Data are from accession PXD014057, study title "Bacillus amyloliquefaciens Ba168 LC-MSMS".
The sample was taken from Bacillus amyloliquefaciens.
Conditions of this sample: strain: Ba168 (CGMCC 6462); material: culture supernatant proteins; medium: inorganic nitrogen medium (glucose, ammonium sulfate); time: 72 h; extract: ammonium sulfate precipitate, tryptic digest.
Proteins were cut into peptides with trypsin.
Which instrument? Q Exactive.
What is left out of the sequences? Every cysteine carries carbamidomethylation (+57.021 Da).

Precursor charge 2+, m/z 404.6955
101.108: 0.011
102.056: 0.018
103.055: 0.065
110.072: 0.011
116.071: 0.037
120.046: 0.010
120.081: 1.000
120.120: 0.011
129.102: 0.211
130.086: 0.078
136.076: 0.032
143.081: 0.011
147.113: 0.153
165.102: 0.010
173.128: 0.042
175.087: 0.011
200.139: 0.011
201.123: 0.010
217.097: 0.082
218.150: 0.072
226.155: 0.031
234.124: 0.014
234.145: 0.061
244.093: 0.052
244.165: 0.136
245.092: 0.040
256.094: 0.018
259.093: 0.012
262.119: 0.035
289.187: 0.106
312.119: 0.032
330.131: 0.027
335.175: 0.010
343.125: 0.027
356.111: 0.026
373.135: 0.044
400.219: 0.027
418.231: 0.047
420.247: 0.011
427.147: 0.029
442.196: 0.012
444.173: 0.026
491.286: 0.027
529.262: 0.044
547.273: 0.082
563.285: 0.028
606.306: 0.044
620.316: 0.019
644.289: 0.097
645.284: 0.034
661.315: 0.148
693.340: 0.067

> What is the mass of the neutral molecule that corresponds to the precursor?
Multiplying (m/z − 1.00728) by 2 gives a neutral mass of 807.376 Da.

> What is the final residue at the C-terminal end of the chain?
K, that is, lysine.

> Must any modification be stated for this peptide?
No, there is none to report.

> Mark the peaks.
K immonium 101.108, E immonium 102.056, F immonium 120.081, y1-H2O 129.102, y1-NH3 130.086, int AA 143.081, y1 147.113, y2-H2O 200.139, y2-NH3 201.123, y2 218.150, a2 234.124, int NE 244.093, b2-NH3 245.092, int EE 259.093, b2 262.119, y3 289.187, int EEA-H2O 312.119, int EEA 330.131, int NEE 373.135, y4-H2O 400.219, y4 418.231, int NEEA 444.173, y5-H2O 529.262, y5 547.273, y6-NH3 644.289, y6 661.315

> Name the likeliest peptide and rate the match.
FNEEAAK [0.99]

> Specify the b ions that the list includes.
b2.

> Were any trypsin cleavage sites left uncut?
None.

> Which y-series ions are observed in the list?
y1, y2, y3, y4, y5 and y6.

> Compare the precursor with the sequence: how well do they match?
The m/z should be 404.6954 in theory, so the error is +0.2 ppm.